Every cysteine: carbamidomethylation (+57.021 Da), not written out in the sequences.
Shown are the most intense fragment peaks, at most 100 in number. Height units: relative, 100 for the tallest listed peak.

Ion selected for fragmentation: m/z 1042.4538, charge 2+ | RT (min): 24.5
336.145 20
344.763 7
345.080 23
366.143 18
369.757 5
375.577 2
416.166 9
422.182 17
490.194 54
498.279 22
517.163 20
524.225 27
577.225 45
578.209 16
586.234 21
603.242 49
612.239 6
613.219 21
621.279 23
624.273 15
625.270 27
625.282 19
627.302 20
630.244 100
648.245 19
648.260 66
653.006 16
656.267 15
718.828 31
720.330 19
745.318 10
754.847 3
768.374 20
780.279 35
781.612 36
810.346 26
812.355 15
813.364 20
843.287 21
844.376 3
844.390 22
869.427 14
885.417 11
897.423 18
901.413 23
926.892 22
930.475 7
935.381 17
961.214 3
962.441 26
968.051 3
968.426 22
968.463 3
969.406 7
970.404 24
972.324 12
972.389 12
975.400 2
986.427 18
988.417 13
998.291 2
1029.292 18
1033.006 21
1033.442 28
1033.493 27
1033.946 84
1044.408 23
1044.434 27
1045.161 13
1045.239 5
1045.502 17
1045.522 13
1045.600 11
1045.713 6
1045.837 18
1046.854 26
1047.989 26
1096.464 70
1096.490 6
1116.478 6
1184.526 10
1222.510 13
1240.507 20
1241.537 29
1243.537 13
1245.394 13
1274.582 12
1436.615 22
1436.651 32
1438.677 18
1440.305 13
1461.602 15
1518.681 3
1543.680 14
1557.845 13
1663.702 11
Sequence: LTCDSAPVGSQGTWTTSCR
Confidence: 99%
Next best: none close
Formula: C84H134N26O32S2 | Mass error: -8.1 ppm | Explained intensity: 36% | Precursor neutral mass: 2082.893 Da
Fragment assignments: 422.182 [y3], 624.273 [y5], 810.346 [y6], 968.426 [y8], 1096.490 [y9], 1240.507 [y11], 1436.651 [y13], 718.828 [y13++], 935.381 [y17++], 490.194 [b4], 577.225 [b5], 648.260 [b6], 745.318 [b7], 844.390 [b8], 901.413 [b9], 988.417 [b10], 1116.478 [b11], 1274.582 [b13], 1222.510 [y11-H2O], 926.892 [y17-NH3++], 630.244 [b6-H2O], 1543.680 [b15-H2O], 1033.442 [precursor-H2O++], 1033.946 [precursor-NH3++]

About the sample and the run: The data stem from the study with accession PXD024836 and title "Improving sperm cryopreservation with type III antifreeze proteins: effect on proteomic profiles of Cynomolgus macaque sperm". Conditions of this sample: organism: Macaca fascicularis; material: sperm. The protease used was trypsin. Instrument: timsTOF Pro.